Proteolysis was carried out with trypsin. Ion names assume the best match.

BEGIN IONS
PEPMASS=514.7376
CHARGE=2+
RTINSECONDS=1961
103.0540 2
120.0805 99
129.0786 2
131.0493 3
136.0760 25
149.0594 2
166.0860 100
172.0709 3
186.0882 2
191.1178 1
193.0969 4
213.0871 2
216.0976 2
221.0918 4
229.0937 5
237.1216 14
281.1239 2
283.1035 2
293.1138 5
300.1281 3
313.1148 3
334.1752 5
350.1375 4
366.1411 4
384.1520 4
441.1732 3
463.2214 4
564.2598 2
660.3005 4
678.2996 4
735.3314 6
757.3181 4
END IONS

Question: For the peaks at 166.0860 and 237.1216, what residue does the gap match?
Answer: They sit 71.0356 apart, and that matches alanine (A) (residue mass 71.0371).

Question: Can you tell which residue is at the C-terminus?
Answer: Phenylalanine (F)

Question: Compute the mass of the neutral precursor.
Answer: From (m/z − 1.00728) × 2 we get 1027.461 Da.

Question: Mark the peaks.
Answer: 120.08 (imm F), 136.08 (imm Y), 166.09 (y(1)), 172.07 (int(NG)), 186.09 (int(GGA)), 193.10 (int(GY-CO)), 216.10 (int(TN)), 221.09 (int(GY)), 229.09 (int(NGG)), 237.12 (y(2)), 293.11 (int(YE)), 300.13 (int(NGGA)), 334.18 (b(3)), 463.22 (b(4)), 564.26 (b(5)), 660.30 (b(6)-H2O), 678.30 (b(6)), 735.33 (b(7))

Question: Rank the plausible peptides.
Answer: LGYETNGGAF - 99%

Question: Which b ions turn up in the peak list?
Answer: b3, b4, b5, b6 and b7.

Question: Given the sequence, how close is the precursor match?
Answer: m/z calculated: 514.7378. Resulting error: -0.4 ppm.

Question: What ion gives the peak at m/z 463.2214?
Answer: For m/z 463.2214, the assignment is b(4): the first 4 residues (LGYE), charge 1+.

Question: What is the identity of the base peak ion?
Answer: For m/z 166.0860, the assignment is y(1): the last residue (F), charge 1+.